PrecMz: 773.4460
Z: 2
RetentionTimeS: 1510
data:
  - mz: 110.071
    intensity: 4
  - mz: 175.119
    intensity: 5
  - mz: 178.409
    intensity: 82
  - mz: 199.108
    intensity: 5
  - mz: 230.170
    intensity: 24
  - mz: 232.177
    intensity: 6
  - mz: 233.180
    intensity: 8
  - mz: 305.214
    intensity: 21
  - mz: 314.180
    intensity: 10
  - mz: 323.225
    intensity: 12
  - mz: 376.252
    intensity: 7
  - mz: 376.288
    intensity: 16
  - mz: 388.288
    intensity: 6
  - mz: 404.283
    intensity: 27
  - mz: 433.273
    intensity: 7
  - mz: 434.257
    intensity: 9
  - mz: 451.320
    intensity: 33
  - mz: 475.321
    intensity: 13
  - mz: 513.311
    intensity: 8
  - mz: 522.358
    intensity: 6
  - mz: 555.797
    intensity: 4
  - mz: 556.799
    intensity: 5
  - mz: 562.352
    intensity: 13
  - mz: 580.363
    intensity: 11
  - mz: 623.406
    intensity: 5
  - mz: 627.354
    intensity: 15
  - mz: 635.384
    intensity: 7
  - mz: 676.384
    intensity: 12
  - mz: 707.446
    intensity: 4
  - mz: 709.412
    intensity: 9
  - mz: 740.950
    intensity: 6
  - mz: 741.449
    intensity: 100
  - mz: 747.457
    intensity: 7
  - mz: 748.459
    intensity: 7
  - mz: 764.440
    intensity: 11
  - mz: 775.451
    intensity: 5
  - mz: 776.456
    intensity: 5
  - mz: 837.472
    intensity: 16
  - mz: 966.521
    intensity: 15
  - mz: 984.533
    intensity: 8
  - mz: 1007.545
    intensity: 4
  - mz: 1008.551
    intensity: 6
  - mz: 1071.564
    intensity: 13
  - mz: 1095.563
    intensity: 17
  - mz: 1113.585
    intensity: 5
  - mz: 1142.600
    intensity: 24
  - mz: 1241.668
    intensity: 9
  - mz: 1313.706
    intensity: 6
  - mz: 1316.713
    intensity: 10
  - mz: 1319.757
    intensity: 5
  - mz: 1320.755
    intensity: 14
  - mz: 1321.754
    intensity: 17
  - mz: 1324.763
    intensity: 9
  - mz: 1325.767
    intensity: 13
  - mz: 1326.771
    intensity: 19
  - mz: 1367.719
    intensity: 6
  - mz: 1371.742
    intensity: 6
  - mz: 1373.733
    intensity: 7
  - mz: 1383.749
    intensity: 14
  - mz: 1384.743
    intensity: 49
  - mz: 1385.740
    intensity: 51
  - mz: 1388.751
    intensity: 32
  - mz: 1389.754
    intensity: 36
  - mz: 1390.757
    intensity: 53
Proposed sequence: [TMTpro]-VASFQEEK[TMTpro] - near certain
Chemical formula: C57[13C]14H114N12[15N]4O21
Calculated monoisotopic mass: 1544.8696 Da
Intensity explained: 24%
Source protein: Catenin alpha-1 (CTNNA1, P35221)
Location: 688-695
Termini: one end was not made by the enzyme
Annotated peaks: 305.21 is cleaved tag, 376.29 is a1, 404.28 is b1, 451.32 is y1, 475.32 is b2, 562.35 is b3, 580.36 is y2, 764.44 is precursor-H2O++, 837.47 is b5, 966.52 is b6, 984.53 is y5, 1071.56 is y6, 1095.56 is b7, 1142.60 is y7

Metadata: The sample under study is from Homo sapiens. Sample details: strain: HCT116; material: cell lysate; extract: soluble fraction after 48-58 °C heat gradient; multiplexed treatments: water control, O-acetyl-ADP-ribose, ADP-ribose, nicotinamide, NAD, AMP (1 mM each). Digested with trypsin. Instrument = Orbitrap Fusion Lumos; fragmentation = HCD.